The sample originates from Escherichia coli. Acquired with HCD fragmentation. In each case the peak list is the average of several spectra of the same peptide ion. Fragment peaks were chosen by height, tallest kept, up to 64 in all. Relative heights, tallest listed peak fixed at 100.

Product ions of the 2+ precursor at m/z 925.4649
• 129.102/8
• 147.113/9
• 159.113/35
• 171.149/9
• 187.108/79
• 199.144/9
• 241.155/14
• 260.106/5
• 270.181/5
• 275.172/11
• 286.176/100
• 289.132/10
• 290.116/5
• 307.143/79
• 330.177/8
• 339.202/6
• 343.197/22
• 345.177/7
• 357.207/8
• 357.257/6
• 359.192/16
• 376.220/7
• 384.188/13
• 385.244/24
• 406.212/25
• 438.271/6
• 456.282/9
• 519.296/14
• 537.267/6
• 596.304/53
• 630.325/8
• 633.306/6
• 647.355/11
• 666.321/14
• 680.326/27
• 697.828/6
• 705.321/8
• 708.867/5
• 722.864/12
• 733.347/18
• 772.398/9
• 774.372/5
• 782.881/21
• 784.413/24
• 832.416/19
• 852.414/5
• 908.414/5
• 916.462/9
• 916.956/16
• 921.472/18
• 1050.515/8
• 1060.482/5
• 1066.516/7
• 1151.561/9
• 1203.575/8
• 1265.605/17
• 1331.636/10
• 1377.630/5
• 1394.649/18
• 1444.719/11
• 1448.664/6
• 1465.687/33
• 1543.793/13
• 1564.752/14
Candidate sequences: {"SVVVAENTEHHQLVC(cam)K": "confident"}
Elemental formula: C78H128N24O26S | Intensity explained: 78% | Cleavages seen: 14 of 15 | Protein: Magnesium-transporting ATPase, P-type 1 (mgtA, P0ABB8) | Position in protein: 453-468 | Species: Escherichia coli | Stretches of unproven order: S1-V2
Ions assigned:
mz,ion
129.102,y1-H2O
147.113,y1
159.113,a2
171.149,internal VV-CO
187.108,b2
199.144,internal VV
260.106,internal VC(cam)
270.181,internal VVA
286.176,b3
289.132,y2-H2O
290.116,y2-NH3
307.143,y2
385.244,b4
406.212,y3
438.271,b5-H2O
456.282,b5
519.296,y4
630.325,y5-NH3
633.306,y10++
647.355,y5
666.321,b12++
697.828,y11++
722.864,b13++
733.347,y12++
772.398,b14++
774.372,y13-NH3++
782.881,y13++
784.413,y6
832.416,y14++
852.414,b15++
916.462,p-H2O++
916.956,p-NH3++
921.472,y7
1050.515,y8
1066.516,b10
1151.561,y9
1203.575,b11
1265.605,y10
1331.636,b12
1377.630,y11-NH3
1394.649,y11
1444.719,b13
1448.664,y12-NH3
1465.687,y12
1543.793,b14
1564.752,y13